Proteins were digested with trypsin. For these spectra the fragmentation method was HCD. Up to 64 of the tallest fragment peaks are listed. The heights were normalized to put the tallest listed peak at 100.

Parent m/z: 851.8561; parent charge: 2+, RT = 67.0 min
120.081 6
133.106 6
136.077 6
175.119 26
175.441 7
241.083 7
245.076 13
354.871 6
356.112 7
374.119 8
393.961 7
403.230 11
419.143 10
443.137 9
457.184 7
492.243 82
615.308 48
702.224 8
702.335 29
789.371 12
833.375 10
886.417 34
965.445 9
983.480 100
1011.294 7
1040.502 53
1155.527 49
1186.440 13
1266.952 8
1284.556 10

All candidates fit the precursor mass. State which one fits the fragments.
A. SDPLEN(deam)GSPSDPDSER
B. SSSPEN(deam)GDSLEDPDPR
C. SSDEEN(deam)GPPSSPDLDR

SSDEEN(deam)GPPSSPDLDR, option C.

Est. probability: 0.99
What each peak is: 983.480 = y9, 492.243 = y9^2+, 1040.502 = y10, 1155.527 = y11, 615.308 = y5, 886.417 = y8, 702.335 = y6, 175.119 = y1, 245.076 = DE internal, 789.371 = y7, 403.230 = y3, 1284.556 = y12, 419.143 = b4, 374.119 = DEE internal, 702.224 = b7-H2O